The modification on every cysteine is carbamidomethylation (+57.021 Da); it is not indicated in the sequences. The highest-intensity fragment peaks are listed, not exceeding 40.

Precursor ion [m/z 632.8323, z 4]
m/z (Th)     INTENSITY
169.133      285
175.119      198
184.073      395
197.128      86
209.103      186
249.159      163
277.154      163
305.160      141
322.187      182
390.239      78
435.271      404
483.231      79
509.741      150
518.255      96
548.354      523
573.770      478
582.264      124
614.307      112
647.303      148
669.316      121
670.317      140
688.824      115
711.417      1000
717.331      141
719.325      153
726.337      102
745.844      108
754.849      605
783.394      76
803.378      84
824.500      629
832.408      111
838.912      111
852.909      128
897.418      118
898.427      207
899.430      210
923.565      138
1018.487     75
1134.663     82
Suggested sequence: HAEMLHLGEQFTGGPVIYLLFR
Confidence: very high
Molecular formula: C118H178N30O30S; Theoretical neutral mass: 2527.3046 Da; Cleavages seen: 17 of 21; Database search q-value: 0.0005; From protein: Vitamin K-dependent protein S (pros1, A0ABM3D9X1); Measured neutral mass: 2527.300 Da; Order taken from the database: H1-A2, E3-L5, G8-E9
Explained peaks:
- y1, 175.119
- y2, 322.187
- y3, 435.271
- y4, 548.354
- y5, 711.417
- y6, 824.500
- y7, 923.565
- y10, 1134.663
- b2, 209.103
- b5, 582.264
- b6, 719.325
- b7, 832.408
- b9^2, 509.741
- b10^2, 573.770
- b11^2, 647.303
- b13^2, 726.337
- b14^2, 754.849
- b15^2, 803.378
- b16^2, 852.909
- y2-17, 305.160
- b12-18^2, 688.824
- b13-18^2, 717.331
- b14-18^2, 745.844
- int PV-28, 169.133
- int PV, 197.128
- int IY-28, 249.159
- int IY, 277.154
- int IYL, 390.239

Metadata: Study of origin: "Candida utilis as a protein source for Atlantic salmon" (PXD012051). In terms of species, the sample is from Salmo salar. The sample: material: blood plasma. Digestion: trypsin. MS used: Q Exactive.